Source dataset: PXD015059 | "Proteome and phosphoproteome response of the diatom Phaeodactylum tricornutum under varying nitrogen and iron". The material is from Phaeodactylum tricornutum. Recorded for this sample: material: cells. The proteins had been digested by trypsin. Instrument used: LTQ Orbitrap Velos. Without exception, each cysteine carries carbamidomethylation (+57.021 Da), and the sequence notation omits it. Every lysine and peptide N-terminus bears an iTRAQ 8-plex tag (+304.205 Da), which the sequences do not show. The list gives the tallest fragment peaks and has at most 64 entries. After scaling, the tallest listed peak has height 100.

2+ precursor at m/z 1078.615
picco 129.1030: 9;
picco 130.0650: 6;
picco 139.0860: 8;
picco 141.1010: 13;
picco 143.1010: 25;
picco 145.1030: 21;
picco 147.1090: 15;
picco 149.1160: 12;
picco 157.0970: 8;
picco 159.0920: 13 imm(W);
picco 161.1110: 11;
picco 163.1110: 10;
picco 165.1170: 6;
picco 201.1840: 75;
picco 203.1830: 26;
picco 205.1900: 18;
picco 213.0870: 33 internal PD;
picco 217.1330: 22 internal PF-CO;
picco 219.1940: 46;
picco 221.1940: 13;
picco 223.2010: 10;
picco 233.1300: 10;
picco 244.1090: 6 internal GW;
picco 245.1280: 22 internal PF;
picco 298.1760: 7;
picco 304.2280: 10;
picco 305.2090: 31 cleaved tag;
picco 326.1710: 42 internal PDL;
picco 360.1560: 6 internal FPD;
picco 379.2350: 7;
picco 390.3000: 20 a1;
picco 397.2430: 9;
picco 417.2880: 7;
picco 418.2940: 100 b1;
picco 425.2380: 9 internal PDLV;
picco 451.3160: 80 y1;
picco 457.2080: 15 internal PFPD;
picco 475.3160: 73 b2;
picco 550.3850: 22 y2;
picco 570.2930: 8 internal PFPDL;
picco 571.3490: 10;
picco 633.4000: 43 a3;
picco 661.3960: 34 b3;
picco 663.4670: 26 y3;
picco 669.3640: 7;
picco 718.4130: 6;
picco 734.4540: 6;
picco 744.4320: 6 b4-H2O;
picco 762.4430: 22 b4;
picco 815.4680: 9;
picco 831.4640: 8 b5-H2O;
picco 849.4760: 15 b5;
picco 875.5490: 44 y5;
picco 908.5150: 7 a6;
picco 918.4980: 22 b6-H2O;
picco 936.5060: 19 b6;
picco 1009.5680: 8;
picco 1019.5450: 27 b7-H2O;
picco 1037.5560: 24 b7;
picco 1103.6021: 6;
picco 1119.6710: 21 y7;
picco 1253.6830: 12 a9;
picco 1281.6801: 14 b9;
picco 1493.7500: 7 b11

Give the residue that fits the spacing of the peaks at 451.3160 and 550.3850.
A difference of 99.0690 is observed; it matches valine (V), residue mass 99.0684.

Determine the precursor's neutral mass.
2155.215 Da, the result of (m/z minus 1.00728) times 2.

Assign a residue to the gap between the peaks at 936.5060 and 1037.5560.
The residue mass of threonine (T) is 101.0477, which matches the gap of 101.0500.

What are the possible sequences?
{"LGWTSSTPFPDLVK": "99%"}

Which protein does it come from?
GDP-mannose 4,6-dehydratase (PTTT1_LOCUS26943, A0A8J9T515), residues 296 to 309.